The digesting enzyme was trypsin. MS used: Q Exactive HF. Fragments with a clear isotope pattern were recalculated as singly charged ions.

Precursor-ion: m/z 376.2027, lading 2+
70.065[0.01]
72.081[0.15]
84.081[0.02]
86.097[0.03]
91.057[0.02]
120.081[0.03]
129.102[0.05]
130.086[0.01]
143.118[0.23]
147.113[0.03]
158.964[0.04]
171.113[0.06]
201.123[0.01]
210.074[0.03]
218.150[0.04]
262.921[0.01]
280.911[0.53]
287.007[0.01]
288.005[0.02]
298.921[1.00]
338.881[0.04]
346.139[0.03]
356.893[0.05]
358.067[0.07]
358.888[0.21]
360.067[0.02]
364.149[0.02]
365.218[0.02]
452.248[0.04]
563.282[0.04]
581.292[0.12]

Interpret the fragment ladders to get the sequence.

Precursor record: m/z 376.2027 | charge 2+ | neutral mass 750.391 Da.

y series, C-terminal end first, starting from the mass of water plus a proton (19.018):
y1 147.113: +128.095 = K
y2 218.150: +71.037 = A
y3 365.218: +147.068 = F
y4 452.248: +87.030 = S
y5 581.292: +129.044 = E
Interval from the last y ion to the full peptide (MH+): 170.11 = possibly A + V, or G + L/I

Putting the steps together: <170.11>ESFAK. This is not a full sequence.

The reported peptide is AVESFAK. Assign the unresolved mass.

170.11: AV, 170.106 by calculation
Peptide mass: 750.391 Da (calculated).

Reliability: 99%
Annotated peaks: immonium V (72.081) | immonium K-NH3 (84.081) | immonium F (120.081) | y(1)-H2O (129.102) | y(1)-NH3 (130.086) | a(2) (143.118) | y(1) (147.113) | b(2) (171.113) | y(2)-NH3 (201.123) | y(2) (218.150) | internal ESF-H2O (346.139) | internal ESF (364.149) | y(3) (365.218) | y(4) (452.248) | y(5)-H2O (563.282) | y(5) (581.292)